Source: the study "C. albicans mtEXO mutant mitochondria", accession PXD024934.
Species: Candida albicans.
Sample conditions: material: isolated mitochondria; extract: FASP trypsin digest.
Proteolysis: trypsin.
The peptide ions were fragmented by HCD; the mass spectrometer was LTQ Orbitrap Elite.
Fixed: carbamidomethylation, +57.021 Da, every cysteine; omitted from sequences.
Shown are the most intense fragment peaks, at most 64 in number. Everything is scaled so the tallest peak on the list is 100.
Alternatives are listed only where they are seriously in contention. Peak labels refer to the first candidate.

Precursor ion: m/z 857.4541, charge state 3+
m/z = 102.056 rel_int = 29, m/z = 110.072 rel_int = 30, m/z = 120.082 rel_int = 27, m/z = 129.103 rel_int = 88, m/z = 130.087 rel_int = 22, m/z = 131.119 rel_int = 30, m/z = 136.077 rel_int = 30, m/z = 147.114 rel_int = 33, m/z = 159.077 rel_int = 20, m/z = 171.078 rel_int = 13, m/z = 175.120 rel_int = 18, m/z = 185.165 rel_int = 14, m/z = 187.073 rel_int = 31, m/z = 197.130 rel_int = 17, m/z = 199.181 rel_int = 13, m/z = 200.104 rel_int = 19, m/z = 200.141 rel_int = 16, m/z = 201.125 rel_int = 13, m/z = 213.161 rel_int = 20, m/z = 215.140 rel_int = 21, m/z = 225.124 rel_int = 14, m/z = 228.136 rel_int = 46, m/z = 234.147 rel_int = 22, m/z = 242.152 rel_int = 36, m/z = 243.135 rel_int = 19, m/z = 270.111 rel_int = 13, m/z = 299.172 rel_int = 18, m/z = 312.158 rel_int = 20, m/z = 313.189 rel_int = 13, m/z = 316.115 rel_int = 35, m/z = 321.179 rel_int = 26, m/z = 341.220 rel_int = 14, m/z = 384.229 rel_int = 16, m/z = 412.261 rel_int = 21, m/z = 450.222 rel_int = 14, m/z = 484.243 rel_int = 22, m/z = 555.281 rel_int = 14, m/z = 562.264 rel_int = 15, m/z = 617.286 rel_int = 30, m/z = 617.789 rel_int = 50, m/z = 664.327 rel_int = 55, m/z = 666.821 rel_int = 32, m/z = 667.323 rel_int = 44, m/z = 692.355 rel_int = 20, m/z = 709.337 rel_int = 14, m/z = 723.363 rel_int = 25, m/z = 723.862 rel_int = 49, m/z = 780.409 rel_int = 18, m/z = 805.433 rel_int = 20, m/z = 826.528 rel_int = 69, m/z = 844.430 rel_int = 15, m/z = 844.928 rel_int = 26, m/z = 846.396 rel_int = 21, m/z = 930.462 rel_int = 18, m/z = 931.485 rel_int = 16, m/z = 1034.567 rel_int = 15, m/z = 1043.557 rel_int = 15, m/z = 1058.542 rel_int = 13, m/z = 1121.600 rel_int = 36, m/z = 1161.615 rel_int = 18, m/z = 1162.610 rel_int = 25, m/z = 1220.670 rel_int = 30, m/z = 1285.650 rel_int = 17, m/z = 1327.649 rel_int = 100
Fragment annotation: y1 +R (175.12), y5 (562.26), y6 +F (709.34), y7 +H (846.40), y9 +LV (1058.54), y12 +PGD (1327.65), y12++ (664.33), b2 +TG (159.08), imm(H) (110.07), imm(F) (120.08)
First choice: TGSTSSVLAQVLVPGDLVHFSQGDR [good]
Mods: none
Chemical formula: C111H180N32O38
Precursor error: +10.4 ppm
Intensity explained: 19%
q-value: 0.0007
Order not shown by the fragments: T1-G2, S3-V13, P14-D16, L17-V18, S21-D24